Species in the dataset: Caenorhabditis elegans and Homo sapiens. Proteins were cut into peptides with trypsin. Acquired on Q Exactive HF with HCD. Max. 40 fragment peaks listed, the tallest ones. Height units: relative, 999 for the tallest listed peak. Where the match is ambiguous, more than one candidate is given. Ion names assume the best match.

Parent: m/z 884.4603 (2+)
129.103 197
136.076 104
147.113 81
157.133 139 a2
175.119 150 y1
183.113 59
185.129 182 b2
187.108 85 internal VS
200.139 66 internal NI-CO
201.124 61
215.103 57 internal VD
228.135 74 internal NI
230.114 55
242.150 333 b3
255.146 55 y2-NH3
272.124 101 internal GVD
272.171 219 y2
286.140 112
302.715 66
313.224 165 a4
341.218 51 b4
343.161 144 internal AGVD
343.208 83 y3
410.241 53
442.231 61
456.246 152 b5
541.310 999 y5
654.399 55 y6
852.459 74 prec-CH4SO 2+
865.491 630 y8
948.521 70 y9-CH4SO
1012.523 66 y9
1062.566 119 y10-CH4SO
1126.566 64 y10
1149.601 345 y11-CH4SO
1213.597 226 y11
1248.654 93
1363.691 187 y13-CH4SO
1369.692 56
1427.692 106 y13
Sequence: LAGVDVSNM(ox)PNIPTAPR
Est. probability: 0.99
Alternatives: none
Molecular formula: C75H126N22O25S
Error: +4.3 ppm
Share of listed intensity explained: 83%
Backbone bonds with an ion: 13 of 16
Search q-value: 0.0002
Source protein: Probable glycylpeptide N-tetradecanoyltransferase (nmt-1, P46548)
Neutral mass: 1766.906 Da